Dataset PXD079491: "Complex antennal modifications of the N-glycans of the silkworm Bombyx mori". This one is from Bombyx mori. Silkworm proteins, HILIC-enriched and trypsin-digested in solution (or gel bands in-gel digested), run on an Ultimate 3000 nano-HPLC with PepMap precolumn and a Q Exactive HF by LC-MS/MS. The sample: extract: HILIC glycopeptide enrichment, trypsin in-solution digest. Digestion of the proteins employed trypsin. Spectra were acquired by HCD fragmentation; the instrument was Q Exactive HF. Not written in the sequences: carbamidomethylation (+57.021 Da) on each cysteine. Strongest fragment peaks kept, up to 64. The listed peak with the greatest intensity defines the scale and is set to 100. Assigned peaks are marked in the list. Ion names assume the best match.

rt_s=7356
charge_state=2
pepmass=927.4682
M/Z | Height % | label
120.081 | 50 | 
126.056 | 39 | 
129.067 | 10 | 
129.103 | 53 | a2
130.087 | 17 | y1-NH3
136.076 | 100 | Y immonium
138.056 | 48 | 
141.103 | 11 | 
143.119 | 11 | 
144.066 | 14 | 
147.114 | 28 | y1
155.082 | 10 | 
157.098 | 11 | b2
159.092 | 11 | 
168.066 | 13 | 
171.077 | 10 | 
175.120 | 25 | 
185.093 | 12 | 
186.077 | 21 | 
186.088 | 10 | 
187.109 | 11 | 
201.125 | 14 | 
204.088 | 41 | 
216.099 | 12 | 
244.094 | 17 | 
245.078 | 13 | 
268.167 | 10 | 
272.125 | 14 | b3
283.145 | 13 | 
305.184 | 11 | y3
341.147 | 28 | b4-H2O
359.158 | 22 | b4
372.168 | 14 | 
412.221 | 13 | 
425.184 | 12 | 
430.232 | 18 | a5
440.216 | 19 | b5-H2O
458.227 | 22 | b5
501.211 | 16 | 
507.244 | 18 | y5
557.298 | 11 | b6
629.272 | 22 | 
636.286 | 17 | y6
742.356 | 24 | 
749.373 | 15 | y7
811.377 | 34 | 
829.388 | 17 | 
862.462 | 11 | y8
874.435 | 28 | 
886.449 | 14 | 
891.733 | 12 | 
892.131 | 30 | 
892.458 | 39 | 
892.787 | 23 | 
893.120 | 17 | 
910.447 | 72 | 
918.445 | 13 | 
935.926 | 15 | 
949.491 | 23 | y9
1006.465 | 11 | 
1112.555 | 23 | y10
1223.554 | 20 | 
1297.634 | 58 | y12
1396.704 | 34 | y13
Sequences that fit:
1) VGDSVVGQYSLLESDGTK | very high, 99%
Mods: none | Elemental formula: C79H128N20O31 | Precursor error: +8.8 ppm | Explained intensity: 39% | Backbone bonds with an ion: 13 of 17 | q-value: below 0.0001 | Source protein: Putative cuticle protein (BmorCPR63, C0H6Q5) | Position in protein: 47-64 | Observed mass: 1852.922 Da | Residues whose order the peaks leave open: V1-G2, G7-Q8, S14-D15, G16-T17